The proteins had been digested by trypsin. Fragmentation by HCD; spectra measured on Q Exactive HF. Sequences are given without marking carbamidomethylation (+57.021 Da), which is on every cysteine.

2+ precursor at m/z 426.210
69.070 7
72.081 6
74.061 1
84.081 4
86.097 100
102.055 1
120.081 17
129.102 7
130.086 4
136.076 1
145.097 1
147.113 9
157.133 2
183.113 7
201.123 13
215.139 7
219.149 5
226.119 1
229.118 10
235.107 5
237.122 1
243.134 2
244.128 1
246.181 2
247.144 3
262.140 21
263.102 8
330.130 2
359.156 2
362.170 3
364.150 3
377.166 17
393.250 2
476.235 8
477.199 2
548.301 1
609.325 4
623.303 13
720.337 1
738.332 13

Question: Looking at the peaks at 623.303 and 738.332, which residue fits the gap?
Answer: Here the gap is 115.029, a match for aspartate (D) with its residue mass of 115.027.

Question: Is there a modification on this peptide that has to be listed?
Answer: No reportable modification.

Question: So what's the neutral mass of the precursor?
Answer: 850.405 Da, where the mass equals 2 times (m/z − 1.00728).

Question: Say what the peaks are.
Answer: 147.113: y(1) +K, 262.140: y(2) +D, 377.166: y(3) +D, 476.235: y(4) +V, 623.303: y(5) +F, 738.332: y(6) +D, 229.118: b(2) +ID, 129.102: y(1)-H2O, 130.086: y(1)-NH3, 244.128: y(2)-H2O, 359.156: y(3)-H2O, 201.123: a(2), 219.149: internal FV-CO, 235.107: internal DF-CO, 247.144: internal FV, 263.102: internal DF, 330.130: internal VDD, 362.170: internal DFV, 477.199: internal DFVD, 72.081: imm(V), 84.081: imm(K-NH3), 86.097: imm(L/I), 120.081: imm(F)

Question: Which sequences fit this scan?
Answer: IDFVDDK
Probability: 99%

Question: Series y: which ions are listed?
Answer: y1, y2, y3, y4, y5 and y6.

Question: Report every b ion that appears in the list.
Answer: b2.